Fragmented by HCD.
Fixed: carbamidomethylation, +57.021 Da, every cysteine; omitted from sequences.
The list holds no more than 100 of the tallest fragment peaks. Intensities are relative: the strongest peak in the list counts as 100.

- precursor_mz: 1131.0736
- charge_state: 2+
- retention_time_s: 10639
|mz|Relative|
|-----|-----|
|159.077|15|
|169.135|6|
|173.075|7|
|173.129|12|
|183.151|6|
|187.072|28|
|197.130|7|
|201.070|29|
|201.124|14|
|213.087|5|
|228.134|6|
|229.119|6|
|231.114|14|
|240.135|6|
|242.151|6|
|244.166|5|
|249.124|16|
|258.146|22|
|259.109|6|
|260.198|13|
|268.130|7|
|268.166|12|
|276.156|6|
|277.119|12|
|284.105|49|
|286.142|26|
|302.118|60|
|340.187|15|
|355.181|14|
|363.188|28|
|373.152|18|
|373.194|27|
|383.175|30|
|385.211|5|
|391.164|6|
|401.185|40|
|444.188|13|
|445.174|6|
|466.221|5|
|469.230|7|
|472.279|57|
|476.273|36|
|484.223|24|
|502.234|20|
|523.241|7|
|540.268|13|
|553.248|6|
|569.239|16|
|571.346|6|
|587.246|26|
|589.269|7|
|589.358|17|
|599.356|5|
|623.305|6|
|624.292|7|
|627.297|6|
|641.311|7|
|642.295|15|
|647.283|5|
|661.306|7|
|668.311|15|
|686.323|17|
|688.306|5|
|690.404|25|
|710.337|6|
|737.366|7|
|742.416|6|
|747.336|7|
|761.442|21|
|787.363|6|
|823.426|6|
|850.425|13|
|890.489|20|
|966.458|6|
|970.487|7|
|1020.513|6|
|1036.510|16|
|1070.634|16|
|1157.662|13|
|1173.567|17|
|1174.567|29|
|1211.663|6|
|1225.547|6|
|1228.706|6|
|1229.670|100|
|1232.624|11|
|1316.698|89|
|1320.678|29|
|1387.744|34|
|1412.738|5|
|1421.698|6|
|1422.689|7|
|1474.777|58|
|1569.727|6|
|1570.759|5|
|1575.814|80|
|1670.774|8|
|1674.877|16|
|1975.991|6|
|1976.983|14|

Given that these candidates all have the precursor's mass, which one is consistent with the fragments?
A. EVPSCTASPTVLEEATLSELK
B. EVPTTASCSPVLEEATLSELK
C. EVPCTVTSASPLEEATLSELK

EVPCTVTSASPLEEATLSELK, choice C. Compare the matched b and y ions: 7 for A, 9 for B and 16 for C.

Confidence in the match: 0.99
What each peak is:
a_2: 201.12
b_2: 229.12
y_2: 260.20
internal PLE: 340.19
internal PLEE: 469.23
y_4: 476.27
internal PLEEA: 540.27
b_5-H2O: 569.24
y_5-H2O: 571.35
b_5: 587.25
y_5: 589.36
b_6-H2O: 668.31
b_6: 686.32
y_6: 690.40
y_7: 761.44
b_7: 787.36
y_8: 890.49
y_11-H2O: 1211.66
y_11: 1229.67
y_12: 1316.70
y_13: 1387.74
y_14: 1474.78
y_15: 1575.81
y_16: 1674.88